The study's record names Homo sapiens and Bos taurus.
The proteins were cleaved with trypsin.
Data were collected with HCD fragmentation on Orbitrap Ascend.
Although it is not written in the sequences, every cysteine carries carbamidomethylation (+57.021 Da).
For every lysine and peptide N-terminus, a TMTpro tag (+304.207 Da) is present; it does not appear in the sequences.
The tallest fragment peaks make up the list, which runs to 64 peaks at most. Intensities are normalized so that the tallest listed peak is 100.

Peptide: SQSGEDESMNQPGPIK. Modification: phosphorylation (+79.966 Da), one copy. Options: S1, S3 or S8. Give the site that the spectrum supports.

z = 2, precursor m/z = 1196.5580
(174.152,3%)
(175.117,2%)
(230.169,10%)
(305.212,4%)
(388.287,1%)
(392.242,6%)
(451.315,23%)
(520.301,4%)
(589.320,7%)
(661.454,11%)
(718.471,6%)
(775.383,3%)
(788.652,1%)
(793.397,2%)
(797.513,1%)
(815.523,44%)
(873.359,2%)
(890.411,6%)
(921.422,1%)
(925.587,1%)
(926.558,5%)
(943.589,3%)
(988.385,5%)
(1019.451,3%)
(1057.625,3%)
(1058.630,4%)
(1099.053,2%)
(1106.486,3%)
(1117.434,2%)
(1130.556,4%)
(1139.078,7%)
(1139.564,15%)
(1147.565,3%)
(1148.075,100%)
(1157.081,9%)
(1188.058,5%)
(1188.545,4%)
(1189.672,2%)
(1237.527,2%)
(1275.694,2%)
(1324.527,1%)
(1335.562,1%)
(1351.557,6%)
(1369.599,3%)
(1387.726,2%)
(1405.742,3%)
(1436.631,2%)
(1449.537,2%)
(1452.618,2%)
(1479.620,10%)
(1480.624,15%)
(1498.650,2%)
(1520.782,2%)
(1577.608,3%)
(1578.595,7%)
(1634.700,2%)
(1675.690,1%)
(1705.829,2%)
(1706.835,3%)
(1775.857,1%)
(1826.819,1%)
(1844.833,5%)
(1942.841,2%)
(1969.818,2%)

b1 at 392.242 and b2 at 520.301 will fit S3 but will not fit S1. S3 fits b5 at 873.359, b6 at 988.385 and y13 at 1705.829; the alternative, S8, fails to. The location is S3: SQS[+79.9663]GEDESMNQPGPIK.

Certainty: 99%
Peak assignments:
815.523  y5
451.315  y1
1480.624  b11-H3PO4 13C
661.454  y3
1479.620  b11-H3PO4
589.320  b3-H3PO4
718.471  y4
1351.557  b10-H3PO4
890.411  b6-H3PO4
392.242  b1
1188.058  precursor-NH3 2+
926.558  y6-NH3
988.385  b6
520.301  b2
305.212  cleaved tag
1147.565  precursor-H3PO4 2+
1706.835  y13 13C
1577.608  b11
1106.486  b8-H3PO4
775.383  b5-H3PO4
1019.451  b7-H3PO4
1057.625  y7
943.589  y6
1449.537  b10
1237.527  b9-H3PO4
1387.726  y10-NH3
1705.829  y13
873.359  b5
1275.694  y9
1117.434  b7